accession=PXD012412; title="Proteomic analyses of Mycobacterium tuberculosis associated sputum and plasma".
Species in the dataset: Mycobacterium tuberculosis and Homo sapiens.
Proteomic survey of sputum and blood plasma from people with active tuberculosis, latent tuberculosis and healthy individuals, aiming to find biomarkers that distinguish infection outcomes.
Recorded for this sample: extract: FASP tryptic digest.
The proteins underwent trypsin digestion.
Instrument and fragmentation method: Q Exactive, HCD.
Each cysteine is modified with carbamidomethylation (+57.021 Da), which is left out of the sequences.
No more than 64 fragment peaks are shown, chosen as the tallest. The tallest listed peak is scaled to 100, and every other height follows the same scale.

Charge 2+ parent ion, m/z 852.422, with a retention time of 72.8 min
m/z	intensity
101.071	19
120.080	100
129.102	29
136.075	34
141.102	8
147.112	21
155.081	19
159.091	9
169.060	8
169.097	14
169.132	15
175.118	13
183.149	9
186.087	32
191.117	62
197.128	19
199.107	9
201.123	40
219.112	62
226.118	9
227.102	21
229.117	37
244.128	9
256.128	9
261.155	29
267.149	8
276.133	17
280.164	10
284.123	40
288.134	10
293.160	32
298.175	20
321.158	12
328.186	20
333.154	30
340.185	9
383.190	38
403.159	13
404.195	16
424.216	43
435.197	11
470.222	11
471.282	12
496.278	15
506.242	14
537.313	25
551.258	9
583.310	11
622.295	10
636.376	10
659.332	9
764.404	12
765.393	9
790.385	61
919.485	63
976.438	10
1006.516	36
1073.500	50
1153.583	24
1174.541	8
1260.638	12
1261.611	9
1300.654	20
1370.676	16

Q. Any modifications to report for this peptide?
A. Negative.

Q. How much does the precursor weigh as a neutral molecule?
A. 1702.829 Da, calculated as (m/z − 1.00728) × 2.

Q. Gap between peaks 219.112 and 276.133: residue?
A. With a residue mass of 57.021, glycine (G) matches the gap of 57.021.

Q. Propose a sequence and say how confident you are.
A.
#1 AFGQFFSPGEVIYNK 0.99

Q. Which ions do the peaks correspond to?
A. 147.112 y1; 261.155 y2; 424.216 y3; 919.485 y8; 1006.516 y9; 1153.583 y10; 1300.654 y11; 219.112 b2; 276.133 b3; 404.195 b4; 551.258 b5; 129.102 y1-H2O; 244.128 y2-NH3; 191.117 a2; 155.081 PG internal; 186.087 GQ internal; 201.123 EV-CO internal; 229.117 EV internal; 284.123 PGE internal; 333.154 FGQ internal; 383.190 PGEV internal; 496.278 PGEVI internal; 101.071 imm Q; 120.080 imm F; 136.075 imm Y